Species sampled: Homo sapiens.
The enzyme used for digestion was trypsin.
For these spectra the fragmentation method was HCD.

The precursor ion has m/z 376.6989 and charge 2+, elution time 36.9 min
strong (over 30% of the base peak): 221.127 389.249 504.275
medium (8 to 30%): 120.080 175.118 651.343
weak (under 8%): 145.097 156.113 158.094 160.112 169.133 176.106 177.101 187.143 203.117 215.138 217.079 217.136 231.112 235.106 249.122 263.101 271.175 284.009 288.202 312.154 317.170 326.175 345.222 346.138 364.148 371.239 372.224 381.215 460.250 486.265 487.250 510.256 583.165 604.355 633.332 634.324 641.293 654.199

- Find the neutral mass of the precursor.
  Take the m/z, subtract 1.00728, multiply what remains by 2, and you get 751.383 Da.

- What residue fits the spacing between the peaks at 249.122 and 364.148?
  Observed difference: 115.026. Matching residue: aspartate (D). Residue mass: 115.027.

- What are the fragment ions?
  175.118 is y1 +R; 288.202 is y2 +L; 389.249 is y3 +T; 504.275 is y4 +D; 651.343 is y5 +F; 326.175 is y5 2+; 249.122 is b2 +TF; 364.148 is b3 +D; 158.094 is y1-NH3; 271.175 is y2-NH3; 371.239 is y3-H2O; 372.224 is y3-NH3; 486.265 is y4-H2O; 487.250 is y4-NH3; 633.332 is y5-H2O; 317.170 is y5-H2O 2+; 231.112 is b2-H2O; 346.138 is b3-H2O; 221.127 is a2; 187.143 is internal-TL-CO; 215.138 is internal-TL; 217.079 is internal-DT; 235.106 is internal-FD-CO; 263.101 is internal-FD; 120.080 is F immonium

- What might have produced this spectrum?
  TFDTLR, 99%